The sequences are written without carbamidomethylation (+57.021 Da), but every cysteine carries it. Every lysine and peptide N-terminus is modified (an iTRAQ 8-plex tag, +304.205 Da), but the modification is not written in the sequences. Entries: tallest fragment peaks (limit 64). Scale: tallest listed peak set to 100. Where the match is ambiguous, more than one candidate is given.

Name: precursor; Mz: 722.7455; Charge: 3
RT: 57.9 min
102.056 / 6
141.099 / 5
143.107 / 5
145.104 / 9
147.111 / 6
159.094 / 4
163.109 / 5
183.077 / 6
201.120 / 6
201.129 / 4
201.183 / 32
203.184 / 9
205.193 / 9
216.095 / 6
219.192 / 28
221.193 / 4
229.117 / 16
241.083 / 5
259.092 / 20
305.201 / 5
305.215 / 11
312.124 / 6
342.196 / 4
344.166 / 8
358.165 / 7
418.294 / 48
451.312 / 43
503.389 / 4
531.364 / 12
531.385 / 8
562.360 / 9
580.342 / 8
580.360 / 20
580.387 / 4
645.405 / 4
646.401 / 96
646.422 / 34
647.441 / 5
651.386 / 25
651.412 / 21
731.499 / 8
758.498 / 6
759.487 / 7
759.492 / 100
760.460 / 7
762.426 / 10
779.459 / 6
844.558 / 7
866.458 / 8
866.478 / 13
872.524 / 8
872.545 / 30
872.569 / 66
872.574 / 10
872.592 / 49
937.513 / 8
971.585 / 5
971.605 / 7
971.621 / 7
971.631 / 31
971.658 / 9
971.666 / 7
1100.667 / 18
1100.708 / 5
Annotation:
- 451.312: y1 +K
- 580.360: y2 +E
- 651.386: y3 +A
- 779.459: y4 +Q
- 866.478: y5 +S
- 937.513: y6 +A
- 418.294: b1 +L
- 531.385: b2 +L
- 646.401: b3 +D
- 759.492: b4 +L
- 872.574: b5 +L
- 971.631: b6 +V
- 1100.667: b7 +E
- 562.360: y2-18
- 762.426: y4-17
- 866.458: y13-17^2+
- 503.389: a2
- 201.120: internal LD-28
- 216.095: internal SQ
- 229.117: internal LD
- 259.092: internal EE
- 342.196: internal LDL
Best hit: LLDLLVEEASQAEK
Probability correct: 0.99
Not ruled out: none found
Formula: C82[13C]14H164N22[15N]2O31
Monoisotopic mass: 2165.2405 Da
Intensity explained: 51%
Backbone bonds with an ion: 13 of 13
Neutral mass: 2165.215 Da
Stretches of unproven order: none

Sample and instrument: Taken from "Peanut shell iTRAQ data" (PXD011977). The biological source of the sample is Arachis hypogaea. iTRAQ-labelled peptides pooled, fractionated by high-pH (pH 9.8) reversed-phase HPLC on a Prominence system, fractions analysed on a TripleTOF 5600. Protease: trypsin. Spectra were acquired on TripleTOF 5600.